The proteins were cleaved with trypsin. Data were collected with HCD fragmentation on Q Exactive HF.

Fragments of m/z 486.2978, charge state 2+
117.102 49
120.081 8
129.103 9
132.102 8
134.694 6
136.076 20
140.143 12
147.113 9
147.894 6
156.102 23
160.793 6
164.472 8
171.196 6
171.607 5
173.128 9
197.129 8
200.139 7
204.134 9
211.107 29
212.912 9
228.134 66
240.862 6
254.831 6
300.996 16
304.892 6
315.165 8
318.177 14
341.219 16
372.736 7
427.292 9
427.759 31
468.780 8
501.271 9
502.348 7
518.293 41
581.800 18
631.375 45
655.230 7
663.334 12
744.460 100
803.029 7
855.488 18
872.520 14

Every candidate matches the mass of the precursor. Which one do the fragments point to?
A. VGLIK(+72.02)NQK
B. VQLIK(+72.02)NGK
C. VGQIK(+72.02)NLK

Answer B: VQLIK(+72.02)NGK. Matched b and y ions by option: 2 for A, 10 for B and 2 for C.

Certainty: 90%
Fragment matches: 147.11 [y1], 204.13 [y2], 318.18 [y3], 518.29 [y4], 631.38 [y5], 744.46 [y6], 372.74 [y6^2+], 872.52 [y7], 228.13 [b2], 341.22 [b3], 129.10 [y1-18], 501.27 [y4-17], 855.49 [y7-17], 211.11 [b2-17], 200.14 [a2], 315.17 [internal K(+72.02)N], 427.29 [internal LIK(+72.02)]